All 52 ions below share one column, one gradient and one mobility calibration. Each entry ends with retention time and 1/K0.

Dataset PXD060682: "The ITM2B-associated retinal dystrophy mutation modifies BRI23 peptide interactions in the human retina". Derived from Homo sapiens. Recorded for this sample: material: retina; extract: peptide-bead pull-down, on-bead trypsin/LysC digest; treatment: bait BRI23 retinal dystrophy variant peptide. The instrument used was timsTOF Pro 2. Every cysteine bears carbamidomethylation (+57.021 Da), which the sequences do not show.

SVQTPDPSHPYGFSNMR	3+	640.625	21.5	0.872
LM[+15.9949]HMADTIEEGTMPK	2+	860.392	18.9	1.176
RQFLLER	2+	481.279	16.7	0.828
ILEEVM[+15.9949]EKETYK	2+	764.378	21.5	1.021
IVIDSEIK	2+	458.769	22.6	0.818
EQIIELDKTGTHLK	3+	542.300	19.6	0.835
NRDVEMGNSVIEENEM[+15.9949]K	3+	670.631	19.1	0.942
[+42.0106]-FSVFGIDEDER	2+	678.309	29.7	0.958
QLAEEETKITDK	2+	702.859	11.4	0.999
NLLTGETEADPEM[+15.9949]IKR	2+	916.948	24.2	1.149
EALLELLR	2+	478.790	38.1	0.846
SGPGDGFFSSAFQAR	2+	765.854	34.1	1.051
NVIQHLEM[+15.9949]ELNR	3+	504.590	33.9	0.752
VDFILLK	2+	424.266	35.1	0.789
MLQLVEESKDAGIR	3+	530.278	25.1	0.850
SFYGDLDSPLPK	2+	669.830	30.7	0.955
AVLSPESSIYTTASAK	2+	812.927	24.5	1.074
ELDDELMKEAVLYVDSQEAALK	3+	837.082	42.4	1.078
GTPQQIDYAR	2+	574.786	12.5	0.890
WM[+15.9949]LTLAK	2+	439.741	29.3	0.824
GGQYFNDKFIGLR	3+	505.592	29.4	0.796
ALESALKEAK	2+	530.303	11.6	0.906
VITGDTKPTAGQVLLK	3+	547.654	19.6	0.858
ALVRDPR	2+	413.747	7.9	0.800
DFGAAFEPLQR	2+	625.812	32.3	0.933
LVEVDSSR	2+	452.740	9.3	0.819
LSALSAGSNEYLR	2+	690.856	23.8	0.971
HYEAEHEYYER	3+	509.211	8.7	0.839
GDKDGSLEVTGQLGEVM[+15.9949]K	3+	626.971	28.1	0.849
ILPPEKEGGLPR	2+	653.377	15.3	0.993
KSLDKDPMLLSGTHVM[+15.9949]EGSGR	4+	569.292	21.3	0.922
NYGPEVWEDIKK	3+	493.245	26.5	0.786
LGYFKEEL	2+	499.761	28.2	0.840
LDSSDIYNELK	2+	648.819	28.9	0.953
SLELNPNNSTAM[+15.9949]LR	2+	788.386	22.2	1.045
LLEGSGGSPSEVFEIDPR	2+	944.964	33.2	1.143
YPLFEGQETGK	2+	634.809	21.8	0.953
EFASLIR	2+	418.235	24.9	0.774
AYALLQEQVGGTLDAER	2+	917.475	32.0	1.129
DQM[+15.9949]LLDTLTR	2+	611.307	33.6	0.932
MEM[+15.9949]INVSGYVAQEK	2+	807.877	27.5	1.074
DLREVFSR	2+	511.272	23.4	0.845
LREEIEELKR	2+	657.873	13.3	0.969
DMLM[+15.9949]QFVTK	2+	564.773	35.4	0.887
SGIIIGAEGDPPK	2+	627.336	20.4	0.942
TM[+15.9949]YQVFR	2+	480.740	17.4	0.838
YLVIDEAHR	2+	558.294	16.9	0.899
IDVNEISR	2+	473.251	16.1	0.813
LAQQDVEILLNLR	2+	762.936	41.5	1.062
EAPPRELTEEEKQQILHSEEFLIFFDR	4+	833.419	41.7	1.031
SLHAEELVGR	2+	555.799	14.8	0.890
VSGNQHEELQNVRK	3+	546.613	7.2	0.815